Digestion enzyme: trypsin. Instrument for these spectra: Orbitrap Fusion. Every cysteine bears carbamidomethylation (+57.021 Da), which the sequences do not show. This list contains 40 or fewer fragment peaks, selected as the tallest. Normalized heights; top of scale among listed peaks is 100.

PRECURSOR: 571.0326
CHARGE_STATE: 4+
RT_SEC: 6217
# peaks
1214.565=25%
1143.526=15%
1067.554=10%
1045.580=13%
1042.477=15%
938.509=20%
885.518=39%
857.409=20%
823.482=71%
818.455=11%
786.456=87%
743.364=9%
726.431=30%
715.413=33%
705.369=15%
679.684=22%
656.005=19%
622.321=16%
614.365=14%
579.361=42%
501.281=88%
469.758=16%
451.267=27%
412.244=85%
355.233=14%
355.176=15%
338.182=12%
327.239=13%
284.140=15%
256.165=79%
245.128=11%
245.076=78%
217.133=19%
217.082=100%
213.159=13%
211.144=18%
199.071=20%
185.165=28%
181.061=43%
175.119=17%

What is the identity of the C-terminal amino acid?
Arginine (R).

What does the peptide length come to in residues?
Its length is 19 residues.

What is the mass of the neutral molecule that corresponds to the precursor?
From (m/z − 1.00728) × 4 we get 2280.101 Da.

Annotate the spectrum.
[(175.119, "y1+"), (338.182, "y2+"), (451.267, "y3+"), (579.361, "y4+"), (726.431, "y5+"), (823.482, "y6+"), (412.244, "y6++"), (938.509, "y7+"), (469.758, "y7++"), (1067.554, "y8+"), (622.321, "y15+++"), (656.005, "y16+++"), (679.684, "y17+++"), (245.076, "b2+"), (1214.565, "b11+"), (217.082, "a2+"), (217.133, "int PF-CO"), (245.128, "int PF")]

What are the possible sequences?
DEATGERLDNLEDPFKLYR (near certain)

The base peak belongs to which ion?
The peak at m/z 217.082 is the ion a2+, which here means the first 2 residues (DE), charge 1+, minus CO.

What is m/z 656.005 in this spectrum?
m/z 656.005, ion y16+++, the last 16 residues (TGERLDNLEDPFKLYR), charge 3+.

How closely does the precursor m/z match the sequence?
From the calculated m/z, 571.0328, an error of -0.4 ppm follows.